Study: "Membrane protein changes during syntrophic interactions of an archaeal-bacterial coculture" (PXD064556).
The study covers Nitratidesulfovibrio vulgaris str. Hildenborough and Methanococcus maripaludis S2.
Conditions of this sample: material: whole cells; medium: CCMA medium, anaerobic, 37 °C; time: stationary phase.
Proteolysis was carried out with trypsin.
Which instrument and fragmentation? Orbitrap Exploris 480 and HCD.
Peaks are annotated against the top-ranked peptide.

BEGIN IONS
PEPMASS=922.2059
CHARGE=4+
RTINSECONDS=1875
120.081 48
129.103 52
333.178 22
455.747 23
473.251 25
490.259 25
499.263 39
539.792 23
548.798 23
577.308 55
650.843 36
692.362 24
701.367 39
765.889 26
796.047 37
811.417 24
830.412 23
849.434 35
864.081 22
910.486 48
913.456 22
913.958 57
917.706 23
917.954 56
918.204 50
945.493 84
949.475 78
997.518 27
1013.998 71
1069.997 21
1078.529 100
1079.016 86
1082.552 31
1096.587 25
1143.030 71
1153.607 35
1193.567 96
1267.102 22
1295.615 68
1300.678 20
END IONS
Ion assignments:
333.178 → y3 +GEK
945.493 → y9
473.251 → y9^2
1082.552 → y10 +H
849.434 → y15^2
913.958 → y16^2 +E
949.475 → y17^2 +A
1013.998 → y18^2 +E
1143.030 → y20^2 +EE
1193.567 → y21^2 +T
796.047 → y21^3
1267.102 → y22^2 +F
1295.615 → y23^2 +G
864.081 → y23^3
811.417 → b7
910.486 → b8 +V
455.747 → b8^2
997.518 → b9 +S
499.263 → b9^2
1096.587 → b10 +V
548.798 → b10^2
1153.607 → b11 +G
577.308 → b11^2
1300.678 → b12 +F
650.843 → b12^2
701.367 → b13^2 +T
765.889 → b14^2 +E
830.412 → b15^2 +E
129.103 → y1-H2O
1069.997 → y19-NH3^2
490.259 → b9-H2O^2
539.792 → b10-H2O^2
692.362 → b13-H2O^2
917.706 → precursor-H2O^4
917.954 → precursor-NH3^4
120.081 → immonium F
918.204 → precursor-NH3^4 iso1
Candidate peptides: {"MKAEHTLVSVGFTEEEAENMLEKHPSELSVGEK": "90%"}
Formula: C158H253N41O56S2 | Monoisotopic mass: 3684.7651 Da | Error: +8.0 ppm | Matched intensity: 88% | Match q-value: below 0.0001 | Protein match: Methyl coenzyme M reductase, component A2 (atwA, Q6LZK7) | Protein positions: 402-434 | Protein's organism: Methanococcus maripaludis | Precursor neutral mass: 3684.794 Da | Residues whose order the peaks leave open: M1-L7, N19-K23, P25-V30, G31-K33